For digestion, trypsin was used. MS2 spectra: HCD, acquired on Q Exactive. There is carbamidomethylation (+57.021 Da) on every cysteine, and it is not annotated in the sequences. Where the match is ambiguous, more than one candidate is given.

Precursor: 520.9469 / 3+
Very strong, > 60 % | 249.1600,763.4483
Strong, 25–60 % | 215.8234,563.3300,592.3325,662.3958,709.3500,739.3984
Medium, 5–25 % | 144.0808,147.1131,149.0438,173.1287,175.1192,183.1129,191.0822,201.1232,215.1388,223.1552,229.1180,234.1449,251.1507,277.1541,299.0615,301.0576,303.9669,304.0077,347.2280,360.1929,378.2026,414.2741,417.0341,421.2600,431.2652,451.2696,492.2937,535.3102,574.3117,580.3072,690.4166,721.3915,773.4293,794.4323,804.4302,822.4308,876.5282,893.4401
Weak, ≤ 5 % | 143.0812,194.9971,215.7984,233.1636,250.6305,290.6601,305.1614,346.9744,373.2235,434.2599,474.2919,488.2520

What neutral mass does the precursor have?
It is 1559.819 Da, since (m/z − 1.00728) × 3 gives that value.

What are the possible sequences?
HLTVEELFGTSLSK [99%]

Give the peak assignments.
y1 at 147.1131, a2 at 223.1552, y2 at 234.1449, b2 at 251.1507, b5^2+ at 290.6601, y3 at 347.2280, y4 at 434.2599, b4 at 451.2696, y5 at 535.3102, y6-H2O at 574.3117, b5 at 580.3072, y6 at 592.3325, b6 at 709.3500, y7-H2O at 721.3915, y7 at 739.3984, b7-H2O at 804.4302, b7 at 822.4308
Looks chimeric with: YLTVAAVFR [z=2] - y1 at 175.1192, b2 at 277.1541, b3 at 378.2026, y4 at 492.2937, y5 at 563.3300, y6 at 662.3958, y7 at 763.4483, y8 at 876.5282